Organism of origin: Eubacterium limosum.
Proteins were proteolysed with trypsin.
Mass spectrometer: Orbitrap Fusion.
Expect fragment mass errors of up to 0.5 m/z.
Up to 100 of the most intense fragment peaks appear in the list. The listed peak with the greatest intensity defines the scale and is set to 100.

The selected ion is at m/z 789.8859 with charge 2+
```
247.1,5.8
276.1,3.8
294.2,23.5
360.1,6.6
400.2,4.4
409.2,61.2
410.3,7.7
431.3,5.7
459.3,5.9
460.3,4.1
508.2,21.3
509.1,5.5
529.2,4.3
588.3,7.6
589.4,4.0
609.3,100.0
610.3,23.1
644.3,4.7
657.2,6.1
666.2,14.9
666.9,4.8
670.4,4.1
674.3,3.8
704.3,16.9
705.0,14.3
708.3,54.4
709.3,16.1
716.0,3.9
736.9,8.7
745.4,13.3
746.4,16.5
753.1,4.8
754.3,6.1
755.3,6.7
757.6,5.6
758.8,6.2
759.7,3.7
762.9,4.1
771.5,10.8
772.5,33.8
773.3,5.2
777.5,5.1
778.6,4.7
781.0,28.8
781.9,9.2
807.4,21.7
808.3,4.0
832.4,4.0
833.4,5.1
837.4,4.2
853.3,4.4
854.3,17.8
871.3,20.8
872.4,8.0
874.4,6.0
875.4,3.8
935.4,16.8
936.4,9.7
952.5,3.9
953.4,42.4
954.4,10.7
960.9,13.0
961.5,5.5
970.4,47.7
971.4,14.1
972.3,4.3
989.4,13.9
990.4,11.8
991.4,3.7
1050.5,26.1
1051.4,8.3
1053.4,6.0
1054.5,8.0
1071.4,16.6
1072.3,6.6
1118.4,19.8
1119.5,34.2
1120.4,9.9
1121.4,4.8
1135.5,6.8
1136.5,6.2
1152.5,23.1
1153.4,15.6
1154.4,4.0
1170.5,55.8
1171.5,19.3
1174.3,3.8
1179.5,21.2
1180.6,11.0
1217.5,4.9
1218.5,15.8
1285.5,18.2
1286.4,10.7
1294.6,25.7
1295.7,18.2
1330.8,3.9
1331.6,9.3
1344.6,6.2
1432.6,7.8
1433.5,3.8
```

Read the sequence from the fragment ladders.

The 2+ precursor at m/z 789.8859 corresponds to a neutral mass of 1577.757 Da.

The y series is read from the C-terminus and starts from water plus a proton (19.018):
y2 294.2: +275.2 = possibly C(+57.02) + D, or F + K/Q, or K/Q + M(+15.99) (order not shown)
y3 409.2: +115.0 = D
y4 508.2: +99.0 = V
y5 609.3: +101.1 = T
y6 708.3: +99.0 = V
y7 807.4: +99.1 = V
y8 935.4: +128.0 = K/Q
y9 1050.5: +115.1 = D
y10 1179.5: +129.0 = E
y11 1294.6: +115.1 = D
Gap from the last y ion to MH+: 284.2 = possibly F + H, or H + M(+15.99), or K/Q + R (order not shown)

Reading from the N-terminal end, the b series starts at a proton (1.007):
b 400.2: +399.2 = a gap that this step does not resolve
b 529.2: +129.0 = E
b 644.3: +115.1 = D
b 871.3: +227.0 = possibly A + R, or K/Q + V, or L/I + N (order not shown)
b 970.4: +99.1 = V
b 1071.4: +101.0 = T
b 1170.5: +99.1 = V
b 1285.5: +115.0 = D
b 1432.6: +147.1 = F
Delta mass, final b ion to full peptide (MH+ minus water): 128.2 = K/Q

Putting the steps together: <284.2>DED(K/Q)VVTVDF(K/Q). This is not a full sequence.

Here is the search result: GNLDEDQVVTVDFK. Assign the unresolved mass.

GNL accounts for the 284.2 gap (calc. 284.148).
Peptide mass: 1577.757 Da (calculated).

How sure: near certain
Interpreted peaks:
294.2 y2+
409.2 y3+
508.2 y4+
609.3 y5+
708.3 y6+
807.4 y7+
935.4 y8+
1050.5 y9+
1179.5 y10+
1294.6 y11+
704.3 y12++
400.2 b4+
529.2 b5+
644.3 b6+
871.3 b8+
970.4 b9+
1071.4 b10+
1170.5 b11+
1285.5 b12+
1432.6 b13+
276.1 y2-H2O+
754.3 b7-H2O+
755.3 b7-NH3+
853.3 b8-H2O+
854.3 b8-NH3+
952.5 b9-H2O+
953.4 b9-NH3+
1053.4 b10-H2O+
1054.5 b10-NH3+
1152.5 b11-H2O+
781.0 precursor-H2O++
410.3 y3+ isotope
509.1 y4+ isotope
610.3 y5+ isotope
709.3 y6+ isotope
808.3 y7+ isotope
872.4 b8+ isotope
936.4 y8+ isotope
954.4 b9-NH3+ isotope
971.4 b9+ isotope
1051.4 y9+ isotope
1072.3 b10+ isotope
1153.4 b11-H2O+ isotope
1171.5 b11+ isotope
1180.6 y10+ isotope
1286.4 b12+ isotope
1295.7 y11+ isotope
1433.5 b13+ isotope